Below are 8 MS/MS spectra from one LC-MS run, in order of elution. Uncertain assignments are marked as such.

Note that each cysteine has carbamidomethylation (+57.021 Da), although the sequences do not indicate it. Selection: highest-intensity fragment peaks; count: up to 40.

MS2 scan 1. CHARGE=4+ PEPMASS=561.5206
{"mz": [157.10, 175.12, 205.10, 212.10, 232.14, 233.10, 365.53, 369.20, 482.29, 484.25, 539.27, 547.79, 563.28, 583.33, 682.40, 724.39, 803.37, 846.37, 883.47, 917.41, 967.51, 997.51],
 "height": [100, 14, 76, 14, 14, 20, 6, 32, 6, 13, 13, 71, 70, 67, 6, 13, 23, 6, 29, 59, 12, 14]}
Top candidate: TMNPDREYAAPNGGSVTLHGR (0.99)
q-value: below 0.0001
Identified fragments: 175.12 -> y1, 205.10 -> a2, 212.10 -> internal NP, 232.14 -> y2, 233.10 -> b2, 365.53 -> y11^3+, 369.20 -> y3, 482.29 -> y4, 539.27 -> y11-NH3^2+, 547.79 -> y11^2+, 583.33 -> y5, 682.40 -> y6, 883.47 -> y9, 997.51 -> y10

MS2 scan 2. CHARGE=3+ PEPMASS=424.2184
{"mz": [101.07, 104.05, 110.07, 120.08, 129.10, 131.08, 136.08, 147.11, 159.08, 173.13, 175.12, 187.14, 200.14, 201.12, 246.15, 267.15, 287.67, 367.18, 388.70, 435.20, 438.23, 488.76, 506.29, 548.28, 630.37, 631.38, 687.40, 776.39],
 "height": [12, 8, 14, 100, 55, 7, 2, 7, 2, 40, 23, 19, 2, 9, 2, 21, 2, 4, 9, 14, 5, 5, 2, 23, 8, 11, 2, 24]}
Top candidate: FFTVSDAKEAR (0.99)
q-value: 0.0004
Identified fragments: 120.08 -> imm(F), 173.13 -> internal TV-CO, 175.12 -> y1, 200.14 -> internal AK, 201.12 -> internal TV, 246.15 -> y2, 267.15 -> a2, 287.67 -> y5^2+, 388.70 -> y7^2+, 438.23 -> y8^2+, 488.76 -> y9^2+, 776.39 -> y7

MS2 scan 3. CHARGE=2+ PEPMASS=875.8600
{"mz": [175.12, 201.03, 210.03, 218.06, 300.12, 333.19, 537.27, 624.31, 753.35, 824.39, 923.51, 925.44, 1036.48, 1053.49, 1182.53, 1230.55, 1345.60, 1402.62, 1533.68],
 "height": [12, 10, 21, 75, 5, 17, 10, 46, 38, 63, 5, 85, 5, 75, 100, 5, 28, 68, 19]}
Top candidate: GCMGYEQTAESGFSAR (0.99)
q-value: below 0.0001
Identified fragments: 175.12 -> y1, 218.06 -> b2, 333.19 -> y3, 537.27 -> y5, 624.31 -> y6, 753.35 -> y7, 824.39 -> y8, 925.44 -> y9, 1036.48 -> y10-NH3, 1053.49 -> y10, 1182.53 -> y11, 1345.60 -> y12, 1402.62 -> y13

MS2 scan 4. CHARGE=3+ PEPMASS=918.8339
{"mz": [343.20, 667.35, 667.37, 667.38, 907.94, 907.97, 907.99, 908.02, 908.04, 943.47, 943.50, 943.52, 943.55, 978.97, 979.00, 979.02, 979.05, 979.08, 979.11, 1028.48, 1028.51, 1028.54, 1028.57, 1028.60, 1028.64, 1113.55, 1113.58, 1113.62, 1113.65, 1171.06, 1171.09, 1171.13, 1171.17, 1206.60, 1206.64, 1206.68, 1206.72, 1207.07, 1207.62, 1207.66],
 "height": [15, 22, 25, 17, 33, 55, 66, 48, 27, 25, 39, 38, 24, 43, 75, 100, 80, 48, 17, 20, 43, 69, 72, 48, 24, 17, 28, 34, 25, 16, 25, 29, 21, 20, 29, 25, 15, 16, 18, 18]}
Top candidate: TIQADGLVAAPGLVDLGVSLREPGYSR (0.65); alternatively TLQADGLVAAPGLVDLGVSLREPGYSR (0.20)
The I/L forms fit the peaks equally well.
Identified fragments for the first candidate: 343.20 -> b3, 667.37 -> y12^2+, 907.99 -> y17^2+, 943.52 -> y18^2+, 979.02 -> y19^2+, 1028.57 -> y20^2+, 1113.62 -> y22^2+, 1171.13 -> y23^2+, 1206.64 -> y24^2+, 1207.66 -> b13

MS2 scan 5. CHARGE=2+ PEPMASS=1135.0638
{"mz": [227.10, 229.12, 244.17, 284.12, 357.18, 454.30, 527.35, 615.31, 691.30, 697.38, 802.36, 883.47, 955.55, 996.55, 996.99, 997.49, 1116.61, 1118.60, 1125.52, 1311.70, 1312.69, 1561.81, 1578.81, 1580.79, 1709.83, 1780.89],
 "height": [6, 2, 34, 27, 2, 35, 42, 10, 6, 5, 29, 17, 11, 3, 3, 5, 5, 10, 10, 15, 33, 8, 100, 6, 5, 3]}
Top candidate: YLGPEMPNEELLWQDPLPK (0.90)
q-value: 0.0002
Identified fragments: 227.10 -> internal PE, 244.17 -> y2, 284.12 -> internal GPE, 454.30 -> y4, 691.30 -> b6, 697.38 -> y6, 883.47 -> y7, 996.55 -> y8, 996.99 -> y17^2+, 997.49 -> y17^2+ iso1, 1578.81 -> y13

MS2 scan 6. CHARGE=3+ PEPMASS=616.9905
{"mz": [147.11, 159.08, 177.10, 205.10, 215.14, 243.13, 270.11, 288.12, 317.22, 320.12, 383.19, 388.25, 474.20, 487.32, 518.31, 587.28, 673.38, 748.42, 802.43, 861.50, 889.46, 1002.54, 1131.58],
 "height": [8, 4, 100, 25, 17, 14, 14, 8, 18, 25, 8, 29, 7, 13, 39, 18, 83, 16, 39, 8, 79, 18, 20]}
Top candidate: GFDATIIELSEGEVAGIK (0.99)
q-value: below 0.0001
Identified fragments: 147.11 -> y1, 177.10 -> a2, 205.10 -> b2, 215.14 -> internal TI, 243.13 -> internal IE, 317.22 -> y3, 320.12 -> b3, 388.25 -> y4, 474.20 -> b5-H2O, 487.32 -> y5, 587.28 -> b6-H2O, 673.38 -> y7, 802.43 -> y8, 889.46 -> y9, 1002.54 -> y10, 1131.58 -> y11

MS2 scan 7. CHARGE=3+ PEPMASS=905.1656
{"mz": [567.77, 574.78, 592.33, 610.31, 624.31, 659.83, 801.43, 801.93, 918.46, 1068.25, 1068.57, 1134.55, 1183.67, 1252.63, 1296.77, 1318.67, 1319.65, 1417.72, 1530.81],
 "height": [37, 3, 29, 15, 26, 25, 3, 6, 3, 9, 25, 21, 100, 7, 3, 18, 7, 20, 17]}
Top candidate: VASREEFVTDLAVIPEGATLVLQAGK (0.45); alternatively VASREEFVTDIAVIPEGATLVLQAGK (0.15)
The I/L forms fit the peaks equally well.
Identified fragments for the first candidate: 567.77 -> b10^2+, 592.33 -> y12^2+, 624.31 -> b11^2+, 659.83 -> b12^2+, 918.46 -> b8, 1134.55 -> b10, 1183.67 -> y12, 1296.77 -> y13, 1318.67 -> b12, 1417.72 -> b13, 1530.81 -> b14

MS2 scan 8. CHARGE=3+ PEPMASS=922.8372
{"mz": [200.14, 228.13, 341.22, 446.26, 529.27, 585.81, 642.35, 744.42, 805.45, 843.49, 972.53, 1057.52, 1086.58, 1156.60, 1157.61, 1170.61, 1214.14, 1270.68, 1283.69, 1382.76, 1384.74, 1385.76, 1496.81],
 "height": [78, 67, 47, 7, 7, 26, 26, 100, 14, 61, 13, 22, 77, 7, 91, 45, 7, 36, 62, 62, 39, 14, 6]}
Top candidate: NLITEQSRDLLVNLANEVGLQDAIK (0.99)
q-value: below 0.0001
Identified fragments: 200.14 -> a2, 228.13 -> b2, 341.22 -> b3, 446.26 -> y4, 529.27 -> b9^2+, 585.81 -> b10^2+, 642.35 -> b11^2+, 744.42 -> y7, 805.45 -> b14^2+, 843.49 -> y8, 972.53 -> y9, 1057.52 -> b9, 1086.58 -> y10, 1157.61 -> y11, 1170.61 -> b10, 1270.68 -> y12, 1283.69 -> b11, 1382.76 -> b12, 1384.74 -> y13, 1496.81 -> b13

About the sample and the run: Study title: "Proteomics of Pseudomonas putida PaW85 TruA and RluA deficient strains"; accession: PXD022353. The origin of the sample is Pseudomonas putida KT2440. Recorded for this sample: strain: PaW85 (KT2440 isogenic); material: whole cells; genotype: wild type; medium: M9 glucose + casamino acids; time: mid-log phase. Digestion enzyme: trypsin. Instrument | LTQ Orbitrap XL.